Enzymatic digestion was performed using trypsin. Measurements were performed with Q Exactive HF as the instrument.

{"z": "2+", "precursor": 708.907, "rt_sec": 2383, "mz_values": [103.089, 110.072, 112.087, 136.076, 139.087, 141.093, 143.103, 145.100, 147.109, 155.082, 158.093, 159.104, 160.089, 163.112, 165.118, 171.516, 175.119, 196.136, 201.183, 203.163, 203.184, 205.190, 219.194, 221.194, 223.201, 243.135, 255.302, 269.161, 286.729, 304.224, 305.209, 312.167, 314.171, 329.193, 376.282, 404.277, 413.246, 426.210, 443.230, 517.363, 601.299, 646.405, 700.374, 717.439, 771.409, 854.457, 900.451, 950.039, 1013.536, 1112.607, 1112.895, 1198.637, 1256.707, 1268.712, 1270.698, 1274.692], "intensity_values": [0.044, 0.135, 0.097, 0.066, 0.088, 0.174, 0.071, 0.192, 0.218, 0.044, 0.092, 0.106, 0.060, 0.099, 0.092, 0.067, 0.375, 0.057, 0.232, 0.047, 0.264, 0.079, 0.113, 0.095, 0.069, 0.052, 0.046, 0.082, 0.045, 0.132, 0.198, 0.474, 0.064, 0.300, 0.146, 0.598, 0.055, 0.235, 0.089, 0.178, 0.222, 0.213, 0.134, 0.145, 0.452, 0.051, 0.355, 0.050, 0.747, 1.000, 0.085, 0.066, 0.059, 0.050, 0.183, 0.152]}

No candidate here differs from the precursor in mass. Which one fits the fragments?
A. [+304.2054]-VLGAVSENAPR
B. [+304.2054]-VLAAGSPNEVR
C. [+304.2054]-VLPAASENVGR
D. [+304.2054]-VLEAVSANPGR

D = [+304.2054]-VLEAVSANPGR. b and y ions matched: 5 for A, 5 for B, 5 for C and 12 for D.

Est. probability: 0.99
Ions assigned: y1 = 175.119, y3 = 329.193, y4 = 443.230, y6 = 601.299, y7 = 700.374, y8 = 771.409, y9 = 900.451, y10 = 1013.536, b1 = 404.277, b2 = 517.363, b3 = 646.405, b4 = 717.439, y1-NH3 = 158.093, y3-NH3 = 312.167, y4-NH3 = 426.210, a1 = 376.282, internal PG = 155.082, internal LE = 243.135, internal LEA = 314.171, immonium R-NH3 = 112.087, cleaved tag = 305.209